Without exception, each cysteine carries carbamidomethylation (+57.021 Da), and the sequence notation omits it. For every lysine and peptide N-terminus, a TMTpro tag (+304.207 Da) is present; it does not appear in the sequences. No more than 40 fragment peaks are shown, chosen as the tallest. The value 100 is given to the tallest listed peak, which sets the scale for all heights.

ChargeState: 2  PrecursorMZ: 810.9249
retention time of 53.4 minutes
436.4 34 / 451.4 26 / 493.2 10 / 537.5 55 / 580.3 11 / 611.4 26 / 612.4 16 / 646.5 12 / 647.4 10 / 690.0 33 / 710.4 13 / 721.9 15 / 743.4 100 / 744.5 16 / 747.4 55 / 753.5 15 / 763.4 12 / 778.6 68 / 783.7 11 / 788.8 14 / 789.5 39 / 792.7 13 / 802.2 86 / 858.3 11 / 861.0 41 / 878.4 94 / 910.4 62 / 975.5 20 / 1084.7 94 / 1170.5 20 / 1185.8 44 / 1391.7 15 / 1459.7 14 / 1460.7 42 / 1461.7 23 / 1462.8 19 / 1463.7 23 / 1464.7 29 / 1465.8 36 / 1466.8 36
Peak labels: 451.4 = y1 +K; 580.3 = y2 +E; 743.4 = y3 +Y; 858.3 = y4 +D; 1084.7 = y6 +PE; 1185.8 = y7 +T; 436.4 = b1 +M; 537.5 = b2 +T; 763.4 = b4 +PE; 878.4 = b5 +D; 1170.5 = b7 +YE; 802.2 = precursor-H2O^2+; 744.5 = y3 iso1
Leading candidate: MTPEDYEK (prob. 99%)
Chemical formula: C59[13C]14H115N11[15N]4O23S
Backbone bonds with an ion: 6 of 7
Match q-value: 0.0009
From protein: NmrA-like family domain-containing protein 1 (NMRAL1, Q9HBL8)
Location: 241-248
Taxon: Homo sapiens
Measured neutral mass: 1619.835 Da
Order not fixed by the main ion series: P3-E4

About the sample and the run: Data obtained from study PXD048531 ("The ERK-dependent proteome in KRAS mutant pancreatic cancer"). The sample derives from Homo sapiens. Urea lysis, reduction/alkylation, LysC/trypsin digestion, TMTpro 16-plex labelling, high-pH RP fractionation (24 proteome fractions; Fe-NTA then TiO2 phosphoenrichment), nanoLC C18 120 min on Orbitrap Fusion Lumos, SPS-MS3 for proteome, HCD MS2 for phosphoproteome. The sample: material: cultured cells; health: pancreatic ductal adenocarcinoma (KRAS mutant); extract: total peptides (global proteome); multiplexed conditions: SCH772984 1 uM vs vehicle (DMSO), 1 h and 24 h; fraction: 15. Proteolysis: trypsin. The peptide ions were fragmented by CID; the mass spectrometer was Orbitrap Fusion Lumos. Fragment m/z values are accurate only to about 0.5.